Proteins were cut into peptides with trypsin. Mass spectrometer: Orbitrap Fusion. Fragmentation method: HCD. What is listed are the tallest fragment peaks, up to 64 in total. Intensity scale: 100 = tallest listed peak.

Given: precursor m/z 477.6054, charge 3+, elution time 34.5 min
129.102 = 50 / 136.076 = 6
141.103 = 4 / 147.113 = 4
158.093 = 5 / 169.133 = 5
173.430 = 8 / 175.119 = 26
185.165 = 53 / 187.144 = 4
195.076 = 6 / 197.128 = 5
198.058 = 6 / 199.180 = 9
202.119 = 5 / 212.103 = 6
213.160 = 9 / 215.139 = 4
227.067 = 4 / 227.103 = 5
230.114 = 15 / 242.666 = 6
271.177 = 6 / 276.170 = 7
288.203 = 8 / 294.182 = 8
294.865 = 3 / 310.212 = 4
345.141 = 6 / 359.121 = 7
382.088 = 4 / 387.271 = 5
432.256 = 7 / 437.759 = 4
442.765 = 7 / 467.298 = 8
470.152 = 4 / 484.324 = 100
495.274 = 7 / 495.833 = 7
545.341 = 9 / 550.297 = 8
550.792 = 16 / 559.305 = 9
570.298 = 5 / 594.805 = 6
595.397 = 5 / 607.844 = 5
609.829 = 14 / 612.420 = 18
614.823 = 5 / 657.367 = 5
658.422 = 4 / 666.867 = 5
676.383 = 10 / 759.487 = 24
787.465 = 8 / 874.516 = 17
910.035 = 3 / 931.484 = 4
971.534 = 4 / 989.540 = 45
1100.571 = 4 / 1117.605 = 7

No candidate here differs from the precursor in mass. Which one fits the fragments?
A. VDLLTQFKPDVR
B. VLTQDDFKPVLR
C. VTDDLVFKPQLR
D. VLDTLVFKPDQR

Option: B; peptide: VLTQDDFKPVLR.

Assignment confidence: near certain, 99%
Interpreted peaks:
158.093 y1-NH3
169.133 int. PV-CO
175.119 y1
185.165 a2
187.144 int. LT-CO
197.128 int. PV
202.119 int. TQ-CO
212.103 int. TQ-H2O
213.160 b2
215.139 int. LT
230.114 int. TQ
242.666 y4²⁺
271.177 y2-NH3
276.170 int. FK
288.203 y2
310.212 int. PVL
345.141 int. TQD
359.121 int. QDD
387.271 y3
437.759 y7²⁺
467.298 y4-NH3
484.324 y4
495.274 y8²⁺
550.297 y9-H2O²⁺
550.792 y9-NH3²⁺
559.305 y9²⁺
595.397 y5-NH3
609.829 y10²⁺
612.420 y5
657.367 y11-H2O²⁺
759.487 y6
874.516 y7
971.534 y8-H2O
989.540 y8
1100.571 y9-NH3
1117.605 y9